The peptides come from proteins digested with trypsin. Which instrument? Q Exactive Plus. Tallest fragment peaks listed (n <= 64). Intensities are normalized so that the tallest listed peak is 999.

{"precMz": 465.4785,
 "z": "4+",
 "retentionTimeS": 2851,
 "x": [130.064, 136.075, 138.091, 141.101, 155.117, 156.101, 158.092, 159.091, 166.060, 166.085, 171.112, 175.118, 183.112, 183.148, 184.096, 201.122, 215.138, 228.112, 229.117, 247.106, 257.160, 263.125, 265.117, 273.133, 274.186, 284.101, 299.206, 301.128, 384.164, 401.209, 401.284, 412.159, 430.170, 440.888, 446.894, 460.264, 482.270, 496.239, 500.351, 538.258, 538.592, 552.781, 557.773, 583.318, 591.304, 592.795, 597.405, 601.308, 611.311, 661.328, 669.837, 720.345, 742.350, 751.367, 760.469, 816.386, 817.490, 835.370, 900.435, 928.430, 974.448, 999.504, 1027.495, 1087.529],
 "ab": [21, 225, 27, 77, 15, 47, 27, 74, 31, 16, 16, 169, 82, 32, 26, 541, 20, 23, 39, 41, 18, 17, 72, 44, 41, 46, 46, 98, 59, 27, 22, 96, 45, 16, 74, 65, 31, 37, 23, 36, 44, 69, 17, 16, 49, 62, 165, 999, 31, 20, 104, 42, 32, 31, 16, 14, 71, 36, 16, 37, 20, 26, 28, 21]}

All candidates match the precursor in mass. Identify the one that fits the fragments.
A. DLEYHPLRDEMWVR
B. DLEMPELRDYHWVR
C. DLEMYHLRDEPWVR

Answer: A (DLEYHPLRDEMWVR).

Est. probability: 99%
Peak labels: imm Y = 136.075 | y1-NH3 = 158.092 | imm W = 159.091 | y1 = 175.118 | a2 = 201.122 | b2 = 229.117 | y2-NH3 = 257.160 | int. YH-CO = 273.133 | y2 = 274.186 | int. YH = 301.128 | y9^3+ = 401.209 | int. EYH-H2O = 412.159 | int. EYH = 430.170 | y10^3+ = 446.894 | y3 = 460.264 | int. PLRD = 482.270 | y7^2+ = 496.239 | y8^2+ = 552.781 | y4 = 591.304 | y9-NH3^2+ = 592.795 | y9^2+ = 601.308 | int. PLRDE = 611.311 | y10-NH3^2+ = 661.328 | y10^2+ = 669.837 | y5 = 720.345 | int. PLRDEM = 742.350 | y11^2+ = 751.367 | y6 = 835.370 | y7-NH3 = 974.448 | y8-NH3 = 1087.529
Likely also present: IGYPVLIR (2+), giving b2 = 171.112 | y3 = 401.284 | y4 = 500.351 | y5 = 597.405 | y6 = 760.469 | y7 = 817.490